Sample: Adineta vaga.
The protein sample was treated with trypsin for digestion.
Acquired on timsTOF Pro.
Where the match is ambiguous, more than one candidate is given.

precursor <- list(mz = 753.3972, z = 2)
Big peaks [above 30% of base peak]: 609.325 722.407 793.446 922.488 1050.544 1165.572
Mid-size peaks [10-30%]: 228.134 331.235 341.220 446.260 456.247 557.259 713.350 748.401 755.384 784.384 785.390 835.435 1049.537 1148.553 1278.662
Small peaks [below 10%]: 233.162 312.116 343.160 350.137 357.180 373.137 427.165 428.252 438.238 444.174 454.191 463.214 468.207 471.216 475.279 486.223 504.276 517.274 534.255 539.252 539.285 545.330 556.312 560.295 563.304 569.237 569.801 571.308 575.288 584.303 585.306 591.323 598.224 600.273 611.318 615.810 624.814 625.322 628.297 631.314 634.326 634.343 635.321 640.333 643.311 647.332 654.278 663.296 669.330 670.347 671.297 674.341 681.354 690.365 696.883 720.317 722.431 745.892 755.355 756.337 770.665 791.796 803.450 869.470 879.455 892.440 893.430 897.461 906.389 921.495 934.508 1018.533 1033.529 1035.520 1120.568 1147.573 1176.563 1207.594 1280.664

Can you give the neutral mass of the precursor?
1504.780 Da = 2 × (m/z − 1.00728).

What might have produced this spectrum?
- GGIIN[+0.9840]QEALYDALK, probability 0.99

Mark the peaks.
228.13 = b3, 331.24 = y3, 341.22 = b4, 350.14 = internal-YDA, 373.14 = internal-N[+0.9840]QE, 428.25 = y4-H2O, 438.24 = b5-H2O, 444.17 = internal-N[+0.9840]QEA, 446.26 = y4, 456.25 = b5, 486.22 = internal-IN[+0.9840]QE, 556.31 = a6, 584.30 = b6, 609.33 = y5, 631.31 = y11-NH3++, 713.35 = b7, 722.41 = y6, 784.38 = b8, 793.45 = y7, 869.47 = a9, 879.46 = b9-H2O, 897.46 = b9, 922.49 = y8, 1033.53 = y9-NH3, 1050.54 = y9, 1147.57 = y10-H2O, 1148.55 = y10-NH3, 1165.57 = y10, 1278.66 = y11

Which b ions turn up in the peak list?
b3, b4, b5, b6, b7, b8 and b9.